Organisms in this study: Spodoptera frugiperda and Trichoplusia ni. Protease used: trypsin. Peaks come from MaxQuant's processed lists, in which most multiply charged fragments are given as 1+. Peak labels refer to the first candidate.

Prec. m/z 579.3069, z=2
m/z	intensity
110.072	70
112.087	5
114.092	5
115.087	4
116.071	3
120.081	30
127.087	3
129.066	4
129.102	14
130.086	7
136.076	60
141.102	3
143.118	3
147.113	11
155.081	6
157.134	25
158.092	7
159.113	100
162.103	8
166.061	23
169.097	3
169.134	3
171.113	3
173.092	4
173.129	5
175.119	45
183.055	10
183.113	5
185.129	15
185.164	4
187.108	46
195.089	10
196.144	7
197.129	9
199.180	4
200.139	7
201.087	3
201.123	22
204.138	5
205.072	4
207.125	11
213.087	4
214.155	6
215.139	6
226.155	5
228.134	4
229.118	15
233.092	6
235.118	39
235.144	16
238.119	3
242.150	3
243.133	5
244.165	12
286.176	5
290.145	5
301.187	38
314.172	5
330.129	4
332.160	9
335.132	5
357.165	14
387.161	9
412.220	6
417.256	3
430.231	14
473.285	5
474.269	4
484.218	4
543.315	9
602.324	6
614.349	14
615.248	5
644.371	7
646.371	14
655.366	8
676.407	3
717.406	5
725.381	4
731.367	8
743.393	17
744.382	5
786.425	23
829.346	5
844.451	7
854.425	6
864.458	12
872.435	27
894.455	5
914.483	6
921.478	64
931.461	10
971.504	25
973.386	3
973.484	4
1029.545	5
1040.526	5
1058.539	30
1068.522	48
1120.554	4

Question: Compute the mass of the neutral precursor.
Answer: 1156.599 Da = 2 × (m/z − 1.00728).

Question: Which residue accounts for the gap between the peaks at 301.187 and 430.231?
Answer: A residue mass of 129.043, that of glutamate (E), matches the observed gap of 129.044.

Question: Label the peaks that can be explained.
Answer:
* 147.11 = y1
* 244.17 = y2
* 301.19 = y3
* 430.23 = y4
* 543.32 = y5
* 614.35 = y6
* 743.39 = y7
* 872.44 = y8
* 971.50 = y9
* 187.11 = b2
* 286.18 = b3
* 129.10 = y1-H2O
* 130.09 = y1-NH3
* 226.16 = y2-H2O
* 412.22 = y4-H2O
* 725.38 = y7-H2O
* 854.43 = y8-H2O
* 169.10 = b2-H2O
* 159.11 = a2
* 314.17 = internal EAL
* 330.13 = internal EEA

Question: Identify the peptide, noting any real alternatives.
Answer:
* SVVEEALEGPK | 98%

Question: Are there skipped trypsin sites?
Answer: It has none.